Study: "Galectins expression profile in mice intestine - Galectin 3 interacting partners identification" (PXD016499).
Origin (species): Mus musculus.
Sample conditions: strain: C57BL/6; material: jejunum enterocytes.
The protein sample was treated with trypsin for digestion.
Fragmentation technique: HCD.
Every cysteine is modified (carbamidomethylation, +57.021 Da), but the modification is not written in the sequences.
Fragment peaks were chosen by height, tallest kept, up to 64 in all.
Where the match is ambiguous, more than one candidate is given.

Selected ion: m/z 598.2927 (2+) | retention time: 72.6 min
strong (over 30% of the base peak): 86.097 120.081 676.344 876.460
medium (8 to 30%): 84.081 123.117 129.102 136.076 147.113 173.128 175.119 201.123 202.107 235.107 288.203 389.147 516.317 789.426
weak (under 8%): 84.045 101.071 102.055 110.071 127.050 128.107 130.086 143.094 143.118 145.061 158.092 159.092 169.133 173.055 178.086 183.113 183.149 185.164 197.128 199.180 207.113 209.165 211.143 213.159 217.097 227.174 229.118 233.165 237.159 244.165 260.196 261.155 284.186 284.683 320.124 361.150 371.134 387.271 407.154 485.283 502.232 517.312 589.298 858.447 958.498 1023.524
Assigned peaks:
mz,ion
84.045,E-H2O immonium
86.097,L/I immonium
102.055,E immonium
120.081,F immonium
145.061,a2
158.092,y1-NH3
173.055,b2
173.128,internal SL-CO
175.119,y1
183.113,internal SL-H2O
185.164,internal VL-CO
201.123,internal SL
207.113,internal FS-CO
213.159,internal VL
217.097,internal FS-H2O
229.118,internal EV
235.107,internal FS
288.203,y2
320.124,b3
361.150,internal SLC
387.271,y3
389.147,b4-H2O
407.154,b4
502.232,b5-H2O
516.317,y4
676.344,y5
789.426,y6
858.447,y7-H2O
876.460,y7
1023.524,y8
Candidate: GDFSLCEVLR
Match confidence: confident, 99%
Modified residues: only the fixed ones; Calculated monoisotopic mass: 1194.5703 Da; Precursor mass error: +0.5 ppm; Protein match: Threonine synthase-like 2 (Thnsl2, Q80W22); Residues: 298-307; Order taken from the database: G1-D2